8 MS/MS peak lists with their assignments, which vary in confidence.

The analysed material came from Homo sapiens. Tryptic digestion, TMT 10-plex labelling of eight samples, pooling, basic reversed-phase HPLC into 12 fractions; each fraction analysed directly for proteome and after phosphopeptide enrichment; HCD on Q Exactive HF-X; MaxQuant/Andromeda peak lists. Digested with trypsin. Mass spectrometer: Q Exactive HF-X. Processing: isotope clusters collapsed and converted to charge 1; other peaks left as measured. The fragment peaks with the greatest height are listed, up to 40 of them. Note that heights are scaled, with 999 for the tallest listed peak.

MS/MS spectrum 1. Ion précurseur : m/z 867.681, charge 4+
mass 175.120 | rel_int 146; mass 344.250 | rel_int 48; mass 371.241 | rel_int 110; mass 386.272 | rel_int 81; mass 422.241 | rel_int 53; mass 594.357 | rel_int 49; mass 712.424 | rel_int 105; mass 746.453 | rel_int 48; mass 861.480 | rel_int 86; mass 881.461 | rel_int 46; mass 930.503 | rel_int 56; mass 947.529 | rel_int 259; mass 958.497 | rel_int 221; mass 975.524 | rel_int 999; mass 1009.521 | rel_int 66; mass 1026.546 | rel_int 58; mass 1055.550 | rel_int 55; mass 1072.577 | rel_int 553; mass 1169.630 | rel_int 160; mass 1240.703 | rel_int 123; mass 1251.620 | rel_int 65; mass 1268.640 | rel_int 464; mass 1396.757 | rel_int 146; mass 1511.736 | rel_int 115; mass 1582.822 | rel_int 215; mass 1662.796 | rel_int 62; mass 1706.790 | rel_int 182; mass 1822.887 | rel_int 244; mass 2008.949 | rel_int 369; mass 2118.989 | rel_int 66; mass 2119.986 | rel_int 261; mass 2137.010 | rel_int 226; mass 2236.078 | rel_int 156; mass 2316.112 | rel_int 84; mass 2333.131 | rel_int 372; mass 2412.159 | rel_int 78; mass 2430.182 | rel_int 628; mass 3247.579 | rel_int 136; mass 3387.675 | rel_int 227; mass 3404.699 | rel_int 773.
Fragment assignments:
175.12,y1
958.50,b8-NH3
975.52,b8
1662.80,y14
Sequence: QPVFLRSM[+15.9949]SAPSDLEMIGNEDLEFTRANQR
Reliability: 35%
Other candidates: QPVFLRSMSAPSDLEM[+15.9949]IGNEDLEFTRANQR (confidence 15%)

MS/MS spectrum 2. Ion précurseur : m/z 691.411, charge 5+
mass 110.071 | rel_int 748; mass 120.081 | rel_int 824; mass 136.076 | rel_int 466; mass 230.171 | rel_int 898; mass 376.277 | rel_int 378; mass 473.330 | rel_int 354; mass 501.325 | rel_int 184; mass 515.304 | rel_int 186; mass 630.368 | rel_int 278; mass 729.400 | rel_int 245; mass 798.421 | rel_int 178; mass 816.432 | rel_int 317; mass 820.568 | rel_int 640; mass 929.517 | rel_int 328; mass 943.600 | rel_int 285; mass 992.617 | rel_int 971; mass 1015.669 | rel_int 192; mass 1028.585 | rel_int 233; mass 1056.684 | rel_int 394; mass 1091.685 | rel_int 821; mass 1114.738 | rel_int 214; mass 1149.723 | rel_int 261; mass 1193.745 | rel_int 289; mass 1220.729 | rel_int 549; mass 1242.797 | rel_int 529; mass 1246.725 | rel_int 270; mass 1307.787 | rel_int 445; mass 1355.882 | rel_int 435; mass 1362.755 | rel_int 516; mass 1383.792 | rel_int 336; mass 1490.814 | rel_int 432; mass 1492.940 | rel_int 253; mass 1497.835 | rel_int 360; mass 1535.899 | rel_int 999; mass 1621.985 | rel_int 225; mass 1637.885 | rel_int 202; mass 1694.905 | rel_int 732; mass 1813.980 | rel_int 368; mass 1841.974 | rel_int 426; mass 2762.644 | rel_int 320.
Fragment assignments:
110.07,immonium H
230.17,whole tag
376.28,y1
943.60,b4
1056.68,b5
1149.72,y8
1193.75,b6
1307.79,b7
1535.90,b9
Sequence: [+229.1629]-NELK[+229.1629]IHNIDIPTTQQVPHIEALLK[+229.1629] as its M+1 isotope
Reliability: 90%
Backbone bonds with an ion: 7 of 23
Source protein: Structural maintenance of chromosomes flexible hinge domain-containing protein 1 (SMCHD1, A6NHR9)

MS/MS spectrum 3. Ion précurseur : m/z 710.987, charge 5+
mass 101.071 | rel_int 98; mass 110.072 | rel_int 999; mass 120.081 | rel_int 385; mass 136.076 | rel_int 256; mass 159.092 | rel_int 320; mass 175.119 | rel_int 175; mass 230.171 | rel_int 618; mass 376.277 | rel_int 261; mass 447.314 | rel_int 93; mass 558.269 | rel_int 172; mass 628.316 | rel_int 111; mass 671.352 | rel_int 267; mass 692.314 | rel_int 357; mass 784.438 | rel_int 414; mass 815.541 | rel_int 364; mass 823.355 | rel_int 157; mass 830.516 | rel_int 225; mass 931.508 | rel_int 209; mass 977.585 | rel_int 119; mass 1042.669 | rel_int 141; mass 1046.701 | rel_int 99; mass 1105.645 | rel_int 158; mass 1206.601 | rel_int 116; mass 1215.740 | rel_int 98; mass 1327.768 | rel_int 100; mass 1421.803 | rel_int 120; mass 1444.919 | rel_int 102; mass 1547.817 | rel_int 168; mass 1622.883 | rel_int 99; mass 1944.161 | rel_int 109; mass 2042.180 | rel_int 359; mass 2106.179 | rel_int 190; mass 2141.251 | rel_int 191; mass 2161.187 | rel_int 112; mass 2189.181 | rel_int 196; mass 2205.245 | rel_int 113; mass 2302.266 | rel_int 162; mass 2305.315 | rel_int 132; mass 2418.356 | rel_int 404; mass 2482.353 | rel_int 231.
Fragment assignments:
101.07,immonium Q
110.07,immonium H
120.08,immonium F
136.08,immonium Y
175.12,y1
230.17,whole tag
558.27,y4
671.35,y5
784.44,y6
815.54,b3
931.51,y7
1042.67,b5
1327.77,b8-CH4SO
2042.18,b12-CH4SO
2106.18,b12
2141.25,b13-CH4SO
2205.25,b13
2418.36,b15-CH4SO
2482.35,b15
Sequence: [+229.1629]-LK[+229.1629]DVQSM[+15.9949]DELK[+229.1629]DVYNHFLLYYGR as its M+1 isotope
Reliability: 90%
Backbone bonds with an ion: 10 of 22
Source protein: Transcription elongation factor SPT6 (SUPT6H, Q7KZ85)

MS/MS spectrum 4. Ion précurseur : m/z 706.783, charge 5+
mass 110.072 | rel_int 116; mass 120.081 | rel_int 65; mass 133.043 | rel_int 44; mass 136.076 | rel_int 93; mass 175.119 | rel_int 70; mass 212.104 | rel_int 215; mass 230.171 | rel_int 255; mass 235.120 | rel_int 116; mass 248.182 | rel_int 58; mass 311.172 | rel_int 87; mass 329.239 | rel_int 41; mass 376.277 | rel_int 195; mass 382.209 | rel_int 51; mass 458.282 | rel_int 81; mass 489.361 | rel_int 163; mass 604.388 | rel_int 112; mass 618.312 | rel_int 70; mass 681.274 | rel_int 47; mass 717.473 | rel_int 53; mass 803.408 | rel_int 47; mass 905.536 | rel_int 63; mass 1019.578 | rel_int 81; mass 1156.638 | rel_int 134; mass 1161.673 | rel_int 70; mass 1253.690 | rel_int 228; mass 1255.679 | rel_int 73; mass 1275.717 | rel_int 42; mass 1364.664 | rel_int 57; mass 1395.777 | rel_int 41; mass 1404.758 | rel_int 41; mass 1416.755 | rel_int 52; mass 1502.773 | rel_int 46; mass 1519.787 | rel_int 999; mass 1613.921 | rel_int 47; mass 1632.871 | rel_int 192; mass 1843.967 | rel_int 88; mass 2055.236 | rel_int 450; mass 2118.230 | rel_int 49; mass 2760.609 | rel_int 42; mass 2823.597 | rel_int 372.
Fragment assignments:
110.07,immonium H
133.04,immonium C(cam)
136.08,immonium Y
212.10,int(PN)
230.17,whole tag
235.12,int(PH)
311.17,int(PNV)
376.28,y1
382.21,int(PNVA)
458.28,b2
489.36,y2
604.39,y3
618.31,b3
717.47,y4
905.54,y6
1019.58,y7
1156.64,y8
1161.67,b6
1253.69,y9
1275.72,b7
1404.76,b8
1416.76,y10
1502.77,b9-NH3
1519.79,b9
1632.87,b10
1843.97,b12
Sequence: [+229.1629]-IDC[+57.0215]VSK[+229.1629]NEDIPNVAVYPHNGMIDLK[+229.1629] as its M+1 isotope
Reliability: 99%
Backbone bonds with an ion: 17 of 24
Source protein: Sodium/potassium-transporting ATPase subunit beta-3 (ATP1B3, P54709)

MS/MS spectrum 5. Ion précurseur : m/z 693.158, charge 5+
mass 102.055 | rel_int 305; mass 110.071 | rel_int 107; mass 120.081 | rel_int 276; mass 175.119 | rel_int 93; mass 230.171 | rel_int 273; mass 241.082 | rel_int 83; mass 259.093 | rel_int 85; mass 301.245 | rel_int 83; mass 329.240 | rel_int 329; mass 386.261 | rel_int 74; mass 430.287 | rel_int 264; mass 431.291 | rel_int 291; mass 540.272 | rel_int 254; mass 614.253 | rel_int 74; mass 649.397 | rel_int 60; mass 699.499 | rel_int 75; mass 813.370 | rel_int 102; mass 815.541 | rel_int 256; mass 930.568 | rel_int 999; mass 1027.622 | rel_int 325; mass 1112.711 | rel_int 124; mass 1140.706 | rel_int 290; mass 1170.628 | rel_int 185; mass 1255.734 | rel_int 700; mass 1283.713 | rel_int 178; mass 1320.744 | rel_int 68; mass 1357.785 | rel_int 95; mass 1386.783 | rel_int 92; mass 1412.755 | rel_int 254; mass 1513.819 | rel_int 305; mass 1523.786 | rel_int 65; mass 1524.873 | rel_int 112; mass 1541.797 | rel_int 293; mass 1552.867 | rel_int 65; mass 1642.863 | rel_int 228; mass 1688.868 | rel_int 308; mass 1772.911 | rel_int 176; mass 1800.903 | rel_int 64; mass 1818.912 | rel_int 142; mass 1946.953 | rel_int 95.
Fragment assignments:
102.06,immonium E
110.07,immonium H
120.08,immonium F
175.12,y1
230.17,whole tag
241.08,int(EE-H2O)
259.09,int(EE)
540.27,y4
813.37,y7
815.54,b3
930.57,b4
1027.62,b5
1112.71,a6
1140.71,b6
1170.63,y8
1255.73,b7
1283.71,y9
1412.76,y10
1513.82,b9
1523.79,y11-H2O
1541.80,y11
1642.86,b10
1688.87,y12
1946.95,y14
Sequence: [+229.1629]-K[+229.1629]IDDPIDEEEEFEELK[+229.1629]GSEPHMR as its M+2 isotope
Reliability: 99%
Backbone bonds with an ion: 15 of 22
Source protein: PH-interacting protein (PHIP, Q8WWQ0)

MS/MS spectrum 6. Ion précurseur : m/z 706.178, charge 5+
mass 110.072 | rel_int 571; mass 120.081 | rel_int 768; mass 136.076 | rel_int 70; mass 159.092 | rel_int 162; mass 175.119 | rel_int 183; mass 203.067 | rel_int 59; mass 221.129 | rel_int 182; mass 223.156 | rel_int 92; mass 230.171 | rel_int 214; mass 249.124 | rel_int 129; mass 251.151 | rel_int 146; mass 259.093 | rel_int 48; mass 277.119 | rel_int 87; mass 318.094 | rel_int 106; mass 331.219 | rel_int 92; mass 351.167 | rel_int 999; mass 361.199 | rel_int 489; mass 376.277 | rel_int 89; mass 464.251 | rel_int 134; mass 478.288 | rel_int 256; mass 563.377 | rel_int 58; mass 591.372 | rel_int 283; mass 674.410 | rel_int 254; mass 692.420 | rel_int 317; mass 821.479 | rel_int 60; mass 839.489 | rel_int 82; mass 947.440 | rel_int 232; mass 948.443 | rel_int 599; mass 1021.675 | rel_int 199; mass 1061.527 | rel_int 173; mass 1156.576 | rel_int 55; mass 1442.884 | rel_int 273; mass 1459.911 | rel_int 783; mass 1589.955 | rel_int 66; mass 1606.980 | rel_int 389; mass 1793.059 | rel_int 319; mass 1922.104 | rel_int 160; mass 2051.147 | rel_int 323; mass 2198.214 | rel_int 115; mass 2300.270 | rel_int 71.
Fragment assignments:
120.08,immonium F
159.09,immonium W
175.12,y1
203.07,int(SD)
221.13,int(TF-CO)
230.17,whole tag
249.12,int(TF)
259.09,int(EE)
277.12,int(FE)
318.09,int(SDD)
331.22,b1
478.29,b2
563.38,a3
591.37,b3
674.41,b4-H2O
692.42,b4
821.48,b5-H2O
839.49,b5
1021.68,y7
1156.58,b8
1442.88,y11-NH3
1459.91,y11
1589.96,y12-NH3
1606.98,y12
1793.06,y13
1922.10,y14
2051.15,y15
2198.21,y16
Sequence: [+229.1629]-TFITFSDDATFEEWFPQGRPPK[+229.1629]VPVR as its M+1 isotope
Reliability: 99%
Backbone bonds with an ion: 14 of 25
Source protein: Vacuolar protein sorting-associated protein 72 homolog (VPS72, Q15906)

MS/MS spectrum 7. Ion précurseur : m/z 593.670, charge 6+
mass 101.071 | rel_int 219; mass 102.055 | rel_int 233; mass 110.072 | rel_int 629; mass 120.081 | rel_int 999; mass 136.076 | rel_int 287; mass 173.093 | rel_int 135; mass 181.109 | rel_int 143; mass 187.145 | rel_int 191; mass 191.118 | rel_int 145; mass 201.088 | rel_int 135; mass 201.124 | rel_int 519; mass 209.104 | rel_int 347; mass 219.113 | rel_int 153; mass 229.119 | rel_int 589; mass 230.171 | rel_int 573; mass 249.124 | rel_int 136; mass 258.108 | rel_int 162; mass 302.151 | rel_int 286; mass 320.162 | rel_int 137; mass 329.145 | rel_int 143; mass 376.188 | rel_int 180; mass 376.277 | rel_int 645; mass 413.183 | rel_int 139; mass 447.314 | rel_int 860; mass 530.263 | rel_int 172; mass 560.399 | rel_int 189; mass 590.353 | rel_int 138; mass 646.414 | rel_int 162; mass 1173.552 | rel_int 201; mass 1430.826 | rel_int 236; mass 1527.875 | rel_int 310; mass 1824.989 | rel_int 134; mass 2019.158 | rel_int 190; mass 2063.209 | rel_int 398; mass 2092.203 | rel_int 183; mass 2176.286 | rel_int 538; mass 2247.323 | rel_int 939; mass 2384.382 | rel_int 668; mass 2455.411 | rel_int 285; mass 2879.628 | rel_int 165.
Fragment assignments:
101.07,immonium Q
102.06,immonium E
110.07,immonium H
120.08,immonium F
173.09,int(AT)
181.11,int(AH-CO)
191.12,int(FA-CO)
201.09,int(EA)
201.12,a2
209.10,int(AH)
219.11,int(FA)
229.12,b2
230.17,whole tag
258.11,int(QE)
302.15,int(FAT-H2O)
320.16,int(FAT)
329.15,int(QEA)
376.19,b3
376.28,y1
447.31,y2
530.26,b5-H2O
560.40,y3
2063.21,y12
2176.29,y13
2247.32,y14
2384.38,y15
2455.41,y16
2879.63,y20-NH3
Sequence: VEFATLQEALAHALTEK[+229.1629]EGK[+229.1629]DQELAK[+229.1629]
Reliability: 90%
Backbone bonds with an ion: 10 of 25
Source protein: Nuclear mitotic apparatus protein 1 (NUMA1, Q14980)

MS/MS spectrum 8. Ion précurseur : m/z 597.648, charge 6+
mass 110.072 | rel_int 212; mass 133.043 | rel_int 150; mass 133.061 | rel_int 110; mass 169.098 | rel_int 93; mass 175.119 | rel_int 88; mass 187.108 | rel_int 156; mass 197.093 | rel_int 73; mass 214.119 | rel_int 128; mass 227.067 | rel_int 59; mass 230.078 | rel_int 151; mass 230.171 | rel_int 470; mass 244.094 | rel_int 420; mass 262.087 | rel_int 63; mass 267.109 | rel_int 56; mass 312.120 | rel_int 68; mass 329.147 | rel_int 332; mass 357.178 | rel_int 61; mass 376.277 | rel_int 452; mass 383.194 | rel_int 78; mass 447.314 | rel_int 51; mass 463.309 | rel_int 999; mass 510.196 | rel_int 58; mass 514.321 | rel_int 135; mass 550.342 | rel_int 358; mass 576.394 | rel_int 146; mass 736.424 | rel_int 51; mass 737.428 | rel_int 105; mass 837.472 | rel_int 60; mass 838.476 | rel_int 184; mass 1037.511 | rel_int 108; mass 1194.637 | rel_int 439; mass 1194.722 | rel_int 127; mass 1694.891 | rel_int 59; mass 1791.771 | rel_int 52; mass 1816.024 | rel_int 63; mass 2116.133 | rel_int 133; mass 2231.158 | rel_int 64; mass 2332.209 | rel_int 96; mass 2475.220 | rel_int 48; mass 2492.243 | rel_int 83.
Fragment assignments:
110.07,immonium H
133.04,immonium C(cam)
197.09,b2-NH3
214.12,b2
230.17,whole tag
312.12,b3-NH3
329.15,b3
357.18,int(QDL)
376.28,y1
463.31,y2
510.20,int(HEEN)
550.34,y3
Sequence: VNDVC[+57.0215]TNGQDLIK[+229.1629]K[+229.1629]NNHHEENISSK[+229.1629]
Reliability: 60%